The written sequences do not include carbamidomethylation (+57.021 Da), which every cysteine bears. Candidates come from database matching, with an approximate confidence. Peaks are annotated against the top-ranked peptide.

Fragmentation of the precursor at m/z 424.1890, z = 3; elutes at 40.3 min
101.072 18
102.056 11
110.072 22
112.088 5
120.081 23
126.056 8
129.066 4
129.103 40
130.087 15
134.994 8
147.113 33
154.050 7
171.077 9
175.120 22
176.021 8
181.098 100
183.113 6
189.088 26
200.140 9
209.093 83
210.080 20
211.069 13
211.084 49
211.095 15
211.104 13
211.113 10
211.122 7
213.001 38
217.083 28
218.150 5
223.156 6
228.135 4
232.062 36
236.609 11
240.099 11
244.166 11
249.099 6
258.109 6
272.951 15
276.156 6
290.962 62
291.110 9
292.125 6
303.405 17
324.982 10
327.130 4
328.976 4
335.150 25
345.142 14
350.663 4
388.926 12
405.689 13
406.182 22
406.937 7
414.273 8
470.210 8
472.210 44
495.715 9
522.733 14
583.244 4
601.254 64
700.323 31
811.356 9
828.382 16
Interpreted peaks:
175.120	y1
335.150	y2
472.210	y3
236.609	y3^2
601.254	y4
700.323	y5
350.663	y5^2
828.382	y6
522.733	y8^2
583.244	y4-H2O
292.125	y4-H2O^2
811.356	y6-NH3
405.689	y6-H2O^2
406.182	y6-NH3^2
470.210	y7-H2O^2
209.093	b2-H2O
102.056	a1
327.130	internal SEQ-H2O
345.142	internal SEQ
101.072	imm Q
110.072	imm H
112.088	imm R-NH3
Top candidate: EPSEQVEHCR
Estimated confidence: 99%
Lower-ranked matches: none found
Precursor mass error: +3.4 ppm; Bonds covered: 7 of 9; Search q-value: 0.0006; Neutral mass: 1269.545 Da; Residues the ladder does not order: E1-P2, S3-E4

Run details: Species of origin: Drosophila melanogaster. Enzyme used for proteolysis: trypsin. Spectra were acquired by HCD fragmentation.